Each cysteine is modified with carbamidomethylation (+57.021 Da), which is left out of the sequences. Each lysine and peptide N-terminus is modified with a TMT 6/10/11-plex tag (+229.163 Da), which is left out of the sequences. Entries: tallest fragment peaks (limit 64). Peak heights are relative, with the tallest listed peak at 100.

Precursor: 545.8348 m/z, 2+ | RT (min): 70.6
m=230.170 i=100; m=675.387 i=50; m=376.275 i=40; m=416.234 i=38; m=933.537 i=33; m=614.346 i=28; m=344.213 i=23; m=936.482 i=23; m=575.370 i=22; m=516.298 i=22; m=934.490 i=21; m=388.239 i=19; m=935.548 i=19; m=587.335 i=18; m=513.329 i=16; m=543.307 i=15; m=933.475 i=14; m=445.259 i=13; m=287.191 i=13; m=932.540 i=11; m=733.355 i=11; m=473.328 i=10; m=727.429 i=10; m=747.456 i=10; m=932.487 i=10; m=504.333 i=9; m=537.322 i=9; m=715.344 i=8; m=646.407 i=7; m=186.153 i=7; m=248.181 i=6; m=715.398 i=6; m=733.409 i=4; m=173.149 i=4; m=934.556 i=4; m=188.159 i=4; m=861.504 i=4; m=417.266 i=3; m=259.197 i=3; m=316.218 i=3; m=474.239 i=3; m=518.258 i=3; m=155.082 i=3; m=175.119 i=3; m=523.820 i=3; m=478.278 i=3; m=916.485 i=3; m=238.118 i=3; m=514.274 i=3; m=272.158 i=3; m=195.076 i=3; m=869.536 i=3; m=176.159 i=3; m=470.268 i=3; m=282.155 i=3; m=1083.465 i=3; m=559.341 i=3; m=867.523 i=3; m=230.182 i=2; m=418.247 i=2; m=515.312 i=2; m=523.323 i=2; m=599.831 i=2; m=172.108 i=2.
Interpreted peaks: 376.275 = y1 +K, 504.333 = y2 +Q, 575.370 = y3 +A, 646.407 = y4 +A, 388.239 = b2 +SA, 445.259 = b3 +G, 516.298 = b4 +A, 587.335 = b5 +A, 715.398 = b6 +Q, 417.266 = a3, 559.341 = a5, 537.322 = precursor-NH3++, 230.170 = intact tag
Peptide: SAGAAQK 95%
PTMs: only the fixed ones
Precursor mass error: +0.2 ppm
Intensity explained: 37%
Source protein: ATPase family AAA domain-containing protein 2 (ATAD2, Q6PL18)
Protein positions: 41-47
Residues the ladder does not order: S1-A2

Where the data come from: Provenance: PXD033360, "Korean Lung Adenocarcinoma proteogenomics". Sampled organism(s): Homo sapiens. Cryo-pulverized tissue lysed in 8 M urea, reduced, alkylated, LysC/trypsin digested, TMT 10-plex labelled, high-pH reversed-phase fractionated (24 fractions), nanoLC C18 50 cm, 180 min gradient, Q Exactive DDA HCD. Digestion protease: trypsin. Run on Q Exactive, fragmented with HCD.